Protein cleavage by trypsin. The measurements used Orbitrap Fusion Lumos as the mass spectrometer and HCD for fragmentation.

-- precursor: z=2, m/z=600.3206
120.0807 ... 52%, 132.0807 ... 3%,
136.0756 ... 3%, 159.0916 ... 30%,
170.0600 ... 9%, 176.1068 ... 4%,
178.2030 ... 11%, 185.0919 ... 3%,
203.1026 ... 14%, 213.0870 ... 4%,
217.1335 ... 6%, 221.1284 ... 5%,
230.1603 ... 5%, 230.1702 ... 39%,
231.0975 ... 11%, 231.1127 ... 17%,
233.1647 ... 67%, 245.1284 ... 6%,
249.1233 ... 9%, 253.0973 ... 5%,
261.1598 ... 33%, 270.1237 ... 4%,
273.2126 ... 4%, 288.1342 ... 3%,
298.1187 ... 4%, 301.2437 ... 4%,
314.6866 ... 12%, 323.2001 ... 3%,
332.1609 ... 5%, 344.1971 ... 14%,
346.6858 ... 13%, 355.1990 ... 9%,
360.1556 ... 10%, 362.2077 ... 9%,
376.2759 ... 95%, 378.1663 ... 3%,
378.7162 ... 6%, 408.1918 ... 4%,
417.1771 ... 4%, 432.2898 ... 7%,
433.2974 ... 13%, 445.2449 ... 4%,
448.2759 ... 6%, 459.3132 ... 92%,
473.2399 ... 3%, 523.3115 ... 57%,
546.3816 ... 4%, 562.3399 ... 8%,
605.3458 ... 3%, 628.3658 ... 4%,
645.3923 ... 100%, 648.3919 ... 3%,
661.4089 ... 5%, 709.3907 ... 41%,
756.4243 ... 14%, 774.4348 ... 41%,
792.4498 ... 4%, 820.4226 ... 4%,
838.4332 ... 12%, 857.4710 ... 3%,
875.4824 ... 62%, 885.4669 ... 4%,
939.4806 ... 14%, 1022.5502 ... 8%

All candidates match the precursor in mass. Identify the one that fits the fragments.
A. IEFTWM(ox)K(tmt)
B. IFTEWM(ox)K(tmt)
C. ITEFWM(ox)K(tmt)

Chosen: B (IFTEWM(ox)K(tmt)). b and y ions matched: 3 for A, 7 for B and 3 for C.

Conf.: 0.99
Ion assignments: immonium F 120.08; immonium W 159.09; internal TE-CO 203.10; internal TE-H2O 213.09; internal FT-CO 221.13; tag ion 230.17; internal TE 231.10; internal FT-H2O 231.11; a2 233.16; internal FT 249.12; b2 261.16; b3-H2O 344.20; internal FTE-H2O 360.16; b3 362.21; y1 376.28; internal FTE 378.17; internal TEW 417.18; y2-CH4SO 459.31; b4-H2O 473.24; y2 523.31; y3-CH4SO 645.39; y3 709.39; y4-CH4SO 774.43; y4-H2O 820.42; y4 838.43; y5-CH4SO 875.48; y5 939.48; y6-CH4SO 1022.55